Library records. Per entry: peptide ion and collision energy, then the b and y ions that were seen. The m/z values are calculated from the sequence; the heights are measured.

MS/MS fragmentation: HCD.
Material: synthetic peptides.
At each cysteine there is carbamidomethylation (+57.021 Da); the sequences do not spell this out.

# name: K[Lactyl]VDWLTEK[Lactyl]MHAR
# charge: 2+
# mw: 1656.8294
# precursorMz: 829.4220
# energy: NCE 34
- 944.462(1.000) <y7>
- 944.472(1.000) <b7>
- 1358.652(0.982) <y10>
- 1057.546(0.640) <y8>
- 415.219(0.619) <b3>
- 1243.625(0.474) <y9>
- 300.192(0.281) <b2>
- 843.414(0.264) <y6>
- 714.372(0.261) <y5>
- 714.382(0.261) <b5>
- 175.119(0.221) <y1>
- 383.215(0.161) <y3>
- 514.255(0.159) <y4>
- 246.156(0.119) <y2>
- 1457.721(0.110) <y11>
- 601.298(0.082) <b4>
- 1275.629(0.048) <b9>
- 679.830(0.031) <y10^2>
- 472.735(0.023) <y7^2>
- 472.740(0.023) <b7^2>
- 622.316(0.016) <y9^2>
END

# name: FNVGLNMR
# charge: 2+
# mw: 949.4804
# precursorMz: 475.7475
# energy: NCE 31
- 590.308(1.000) <y5>
- 262.119(0.790) <b2>
- 689.376(0.726) <y6>
- 175.119(0.296) <y1>
- 420.202(0.250) <y3>
- 803.419(0.243) <y7>
- 533.286(0.154) <y4>
- 306.159(0.101) <y2>
- 361.187(0.073) <b3>
- 267.147(0.009) <y4^2>
- 531.293(0.001) <b5>
END

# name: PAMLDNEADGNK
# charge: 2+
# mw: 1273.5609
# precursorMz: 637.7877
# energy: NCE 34
- 169.097(1.000) <b2>
- 1106.478(0.425) <y10>
- 862.354(0.424) <y8>
- 300.138(0.410) <b3>
- 975.438(0.406) <y9>
- 1177.515(0.342) <y11>
- 318.177(0.324) <y3>
- 747.327(0.223) <y7>
- 433.204(0.177) <y4>
- 504.241(0.168) <y5>
- 147.113(0.134) <y1>
- 528.249(0.095) <b5>
- 633.284(0.080) <y6>
- 261.156(0.060) <y2>
- 413.222(0.053) <b4>
- 957.398(0.041) <b9>
- 771.334(0.028) <b7>
- 488.223(0.020) <y9^2>
- 842.371(0.011) <b8>
- 642.292(0.011) <b6>
- 1014.420(0.010) <b10>
END

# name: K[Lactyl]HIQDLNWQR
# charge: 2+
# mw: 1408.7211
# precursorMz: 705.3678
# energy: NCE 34
- 338.182(1.000) <b2>
- 1072.553(0.900) <y8>
- 959.469(0.630) <y7>
- 716.384(0.292) <y5>
- 605.310(0.261) <y9^2>
- 451.266(0.229) <b3>
- 831.411(0.200) <y6>
- 175.119(0.114) <y1>
- 603.300(0.078) <y4>
- 1209.612(0.061) <y9>
- 694.352(0.055) <b5>
- 489.257(0.055) <y3>
- 303.178(0.047) <y2>
- 579.325(0.036) <b4>
- 921.479(0.034) <b7>
- 807.436(0.026) <b6>
- 1107.558(0.014) <b8>
- 1235.617(0.006) <b9>
END

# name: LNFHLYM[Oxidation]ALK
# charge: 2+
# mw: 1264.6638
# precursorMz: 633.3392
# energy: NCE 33
- 228.134(1.000) <b2>
- 147.113(0.681) <y1>
- 446.241(0.445) <y7^2>
- 754.417(0.379) <y6>
- 512.262(0.292) <b4>
- 891.476(0.258) <y7>
- 1006.482(0.222) <b8>
- 641.333(0.221) <y5>
- 519.776(0.204) <y8^2>
- 260.197(0.191) <y2>
- 625.346(0.172) <b5>
- 788.409(0.169) <b6>
- 935.444(0.149) <b7>
- 1038.544(0.137) <y8>
- 331.234(0.135) <y3>
- 576.797(0.112) <y9^2>
- 468.226(0.110) <b7^2>
- 478.269(0.099) <y4>
- 375.203(0.096) <b3>
END

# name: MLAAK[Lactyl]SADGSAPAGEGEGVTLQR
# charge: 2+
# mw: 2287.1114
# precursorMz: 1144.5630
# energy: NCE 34
- 1213.617(1.000) <y12>
- 1428.708(0.327) <y15>
- 316.169(0.250) <b3>
- 859.463(0.247) <y8>
- 1701.804(0.245) <y18>
- 673.399(0.230) <y6>
- 1284.654(0.210) <y13>
- 1543.735(0.200) <y16>
- 245.132(0.174) <b2>
- 1045.527(0.154) <y10>
- 175.119(0.153) <y1>
- 1614.772(0.153) <y17>
- 517.309(0.149) <y4>
- 1371.686(0.111) <y14>
- 416.262(0.079) <y3>
- 387.206(0.076) <b4>
- 303.178(0.068) <y2>
- 1116.564(0.068) <y11>
- 587.322(0.064) <b5>
- 1901.920(0.047) <y19>
- 988.506(0.035) <y9>
- 802.442(0.022) <y7>
- 616.378(0.022) <y5>
END

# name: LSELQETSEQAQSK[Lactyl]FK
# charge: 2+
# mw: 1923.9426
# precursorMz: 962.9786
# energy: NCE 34
- 1225.606(1.000) <y10>
- 330.166(0.884) <b3>
- 1124.558(0.760) <y9>
- 1354.649(0.749) <y11>
- 581.329(0.702) <y4>
- 780.425(0.562) <y6>
- 709.388(0.428) <y5>
- 1482.707(0.362) <y12>
- 294.181(0.360) <y2>
- 201.123(0.347) <b2>
- 1037.526(0.345) <y8>
- 908.484(0.302) <y7>
- 494.297(0.297) <y3>
- 147.113(0.272) <y1>
- 443.250(0.187) <b4>
- 801.399(0.100) <b7>
- 1595.791(0.080) <y13>
- 571.309(0.079) <b5>
- 519.267(0.052) <y8^2>
END